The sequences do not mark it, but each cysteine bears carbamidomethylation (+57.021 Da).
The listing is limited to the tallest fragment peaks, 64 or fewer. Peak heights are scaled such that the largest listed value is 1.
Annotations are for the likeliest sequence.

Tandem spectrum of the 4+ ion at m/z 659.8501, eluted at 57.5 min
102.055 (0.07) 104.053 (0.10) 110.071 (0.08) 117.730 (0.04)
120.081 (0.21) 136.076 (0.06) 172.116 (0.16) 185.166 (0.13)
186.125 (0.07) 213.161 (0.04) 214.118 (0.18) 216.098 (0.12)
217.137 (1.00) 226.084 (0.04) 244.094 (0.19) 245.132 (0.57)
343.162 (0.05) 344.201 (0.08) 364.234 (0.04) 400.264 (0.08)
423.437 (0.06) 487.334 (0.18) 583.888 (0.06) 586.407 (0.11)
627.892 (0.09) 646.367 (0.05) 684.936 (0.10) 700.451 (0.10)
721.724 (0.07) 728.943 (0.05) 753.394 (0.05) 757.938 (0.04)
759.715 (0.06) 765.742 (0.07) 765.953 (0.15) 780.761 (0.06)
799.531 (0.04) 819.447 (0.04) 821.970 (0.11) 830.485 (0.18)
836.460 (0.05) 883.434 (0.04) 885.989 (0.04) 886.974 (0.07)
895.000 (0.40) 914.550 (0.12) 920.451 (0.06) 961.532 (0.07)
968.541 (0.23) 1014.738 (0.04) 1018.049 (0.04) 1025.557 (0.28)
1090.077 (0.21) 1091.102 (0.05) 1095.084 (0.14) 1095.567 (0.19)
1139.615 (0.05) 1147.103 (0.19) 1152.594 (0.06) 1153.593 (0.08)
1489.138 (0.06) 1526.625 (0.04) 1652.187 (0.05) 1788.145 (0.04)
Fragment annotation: E immonium 102.06, M immonium 104.05, F immonium 120.08, Y immonium 136.08, int. LV-CO 185.17, int. VN-CO 186.13, int. LV 213.16, int. VN 214.12, int. NE-CO 216.10, a2 217.14, int. NE-H2O 226.08, int. NE 244.09, b2 245.13, int. VNE 343.16, b3 344.20, y7++ 400.26, y4 487.33, y5 586.41, y11++ 627.89, y6 700.45, y13++ 765.95, y7 799.53, y14-NH3++ 821.97, y14++ 830.49, y15-H2O++ 885.99, y15++ 895.00, y8 914.55, y16++ 968.54, y17++ 1025.56, y18++ 1090.08, y19++ 1147.10
Suggested sequence: MLVNENFEEYLRALDVNVALRK
Estimated confidence: confident
PTMs: none
Chemical formula: C117H190N32O35S
Monoisotopic mass: 2635.3792 Da
Error: -3.0 ppm
Share of listed intensity explained: 72%
Protein match: Retinol-binding protein 1 (RBP1, P09455)
Residues: 11-32
Organism: Homo sapiens

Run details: The analysed material came from Homo sapiens. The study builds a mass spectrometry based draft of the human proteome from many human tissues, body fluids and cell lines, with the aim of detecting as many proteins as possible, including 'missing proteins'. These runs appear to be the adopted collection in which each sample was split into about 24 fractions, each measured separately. The enzyme used for digestion was trypsin. Peptide fragmentation: HCD.